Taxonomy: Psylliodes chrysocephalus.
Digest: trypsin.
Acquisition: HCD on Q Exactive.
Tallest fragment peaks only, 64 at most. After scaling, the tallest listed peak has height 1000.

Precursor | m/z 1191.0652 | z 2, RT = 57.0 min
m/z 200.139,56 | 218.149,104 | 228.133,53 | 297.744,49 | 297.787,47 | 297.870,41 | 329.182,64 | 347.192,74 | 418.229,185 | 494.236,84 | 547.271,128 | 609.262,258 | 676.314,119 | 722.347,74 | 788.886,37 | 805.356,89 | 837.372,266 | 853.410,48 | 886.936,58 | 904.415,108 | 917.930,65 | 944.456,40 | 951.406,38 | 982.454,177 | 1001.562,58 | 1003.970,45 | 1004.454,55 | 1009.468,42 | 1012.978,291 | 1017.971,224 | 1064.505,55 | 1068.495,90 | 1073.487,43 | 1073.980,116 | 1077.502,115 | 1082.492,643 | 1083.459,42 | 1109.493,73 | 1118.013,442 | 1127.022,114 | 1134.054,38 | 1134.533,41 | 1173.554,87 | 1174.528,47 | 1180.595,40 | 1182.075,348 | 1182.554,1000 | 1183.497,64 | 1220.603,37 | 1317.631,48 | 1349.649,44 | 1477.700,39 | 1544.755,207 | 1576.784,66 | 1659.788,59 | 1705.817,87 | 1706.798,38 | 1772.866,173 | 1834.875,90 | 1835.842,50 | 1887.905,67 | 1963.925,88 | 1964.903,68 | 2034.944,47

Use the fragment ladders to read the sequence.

A precursor at m/z 1191.0652 with charge 2+ means a neutral mass of 2380.116 Da.

The y series is read from the C-terminus and starts from water plus a proton (19.018):
y2 218.149: +199.131 = perhaps A + K (order unknown)
y3 347.192: +129.043 = E
y4 418.229: +71.037 = A
y5 547.271: +129.042 = E
y6 676.314: +129.043 = E
y7 805.356: +129.042 = E
y8 904.415: +99.059 = V
y? 1317.631: +413.216 = an unread stretch
y? 1544.755: +227.124 = perhaps A + R, or L/I + N, or Q + V (order unknown)
y? 1659.788: +115.033 = D
y? 1772.866: +113.078 = L/I
y? 1887.905: +115.039 = D
Spacing between the final y ion and MH+: 493.22 = an unread stretch

b series, N-terminal residue first, counted from a proton (1.007):
b2 228.133: +227.126 = perhaps A + R, or L/I + N, or Q + V (order unknown)
b4 494.236: +266.103 = perhaps E + H (order unknown)
b5 609.262: +115.026 = D
b6 722.347: +113.085 = L/I
b7 837.372: +115.025 = D
b8 951.406: +114.034 = N
b9 1064.505: +113.099 = L/I
b10 1220.603: +156.098 = R
b11 1349.649: +129.046 = E
b12 1477.700: +128.051 = Q
b13 1576.784: +99.084 = V
b14 1705.817: +129.033 = E
b15 1834.875: +129.058 = E
b17 2034.944: +200.069 = perhaps A + E (order unknown)
Whole peptide (MH+, less water) minus the last b ion: 328.17 = an unread stretch

That gives [gap 227.126][gap 266.103]DLDNLREQVEEEAE[gap 199.131]; these steps do not settle the rest. Mass does not tell L from I, so L stands for either.

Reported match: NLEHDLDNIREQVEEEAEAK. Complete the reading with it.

NL weighs 227.127, for the gap of 227.126.
EH weighs 266.102, for the gap of 266.103.
AK weighs 199.132, for the gap of 199.131.
The peptide's calculated mass is 2380.114 Da.

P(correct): 0.99
Fragment matches: a2 = 200.139, y2 = 218.149, b2 = 228.133, a3 = 329.182, y3 = 347.192, y4 = 418.229, b4 = 494.236, y5 = 547.271, b5 = 609.262, y6 = 676.314, b6 = 722.347, b13^2 = 788.886, y7 = 805.356, b7 = 837.372, b14^2 = 853.410, y15^2 = 886.936, y8 = 904.415, b15^2 = 917.930, y16^2 = 944.456, b8 = 951.406, b16^2 = 982.454, y17-H2O^2 = 1003.970, b17-NH3^2 = 1009.468, y17^2 = 1012.978, b17^2 = 1017.971, b9 = 1064.505, y18-H2O^2 = 1068.495, b18-H2O^2 = 1073.487, b18-NH3^2 = 1073.980, y18^2 = 1077.502, b18^2 = 1082.492, b19-NH3^2 = 1109.493, b19^2 = 1118.013, y19^2 = 1134.054, p-NH3^2 = 1182.554, b10 = 1220.603, y11 = 1317.631, b11 = 1349.649, b12 = 1477.700, y13 = 1544.755, b13 = 1576.784, y14 = 1659.788, b14 = 1705.817, y15 = 1772.866, b15 = 1834.875, y16 = 1887.905, b17 = 2034.944